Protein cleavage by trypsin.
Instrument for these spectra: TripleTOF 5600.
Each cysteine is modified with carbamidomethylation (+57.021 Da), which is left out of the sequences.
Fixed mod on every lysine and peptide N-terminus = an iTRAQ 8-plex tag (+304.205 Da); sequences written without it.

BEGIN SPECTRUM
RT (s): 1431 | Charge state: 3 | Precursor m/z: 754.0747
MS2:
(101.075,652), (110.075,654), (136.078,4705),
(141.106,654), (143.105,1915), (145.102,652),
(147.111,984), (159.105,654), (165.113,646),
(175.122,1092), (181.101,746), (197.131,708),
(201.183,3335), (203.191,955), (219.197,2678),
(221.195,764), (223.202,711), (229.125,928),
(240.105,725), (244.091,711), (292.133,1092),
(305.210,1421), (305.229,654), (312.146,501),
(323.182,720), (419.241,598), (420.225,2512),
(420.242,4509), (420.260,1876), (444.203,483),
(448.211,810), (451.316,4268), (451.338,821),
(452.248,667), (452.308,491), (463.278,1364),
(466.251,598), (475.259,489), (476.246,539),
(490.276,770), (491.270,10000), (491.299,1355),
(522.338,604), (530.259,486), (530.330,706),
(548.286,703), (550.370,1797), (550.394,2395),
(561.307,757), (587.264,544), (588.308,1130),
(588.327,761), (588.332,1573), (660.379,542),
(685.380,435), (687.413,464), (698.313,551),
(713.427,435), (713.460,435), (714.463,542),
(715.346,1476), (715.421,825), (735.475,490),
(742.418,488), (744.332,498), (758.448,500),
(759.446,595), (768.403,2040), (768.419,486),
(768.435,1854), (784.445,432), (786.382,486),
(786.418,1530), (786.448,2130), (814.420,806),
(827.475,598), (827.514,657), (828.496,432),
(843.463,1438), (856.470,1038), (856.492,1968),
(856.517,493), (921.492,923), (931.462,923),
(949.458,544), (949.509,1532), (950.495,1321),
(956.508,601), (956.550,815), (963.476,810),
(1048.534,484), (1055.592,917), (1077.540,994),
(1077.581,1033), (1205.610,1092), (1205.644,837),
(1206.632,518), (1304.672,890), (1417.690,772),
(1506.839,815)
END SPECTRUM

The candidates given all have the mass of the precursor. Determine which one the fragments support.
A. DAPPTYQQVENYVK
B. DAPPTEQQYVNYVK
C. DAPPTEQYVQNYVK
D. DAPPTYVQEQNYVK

Chosen: A (DAPPTYQQVENYVK). Matched b and y ions stand at 14 for A, 8 for B, 8 for C and 9 for D.

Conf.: 99%
Labelled peaks: 451.316 is y1, 550.394 is y2, 713.460 is y3, 956.550 is y5, 1055.592 is y6, 420.242 is b1, 491.270 is b2, 588.332 is b3, 685.380 is b4, 786.418 is b5, 949.509 is b6, 1077.540 is b7, 1205.610 is b8, 1304.672 is b9, 768.419 is b5-18, 463.278 is a2, 921.492 is a6, 136.078 is Y immonium, 305.210 is cleaved tag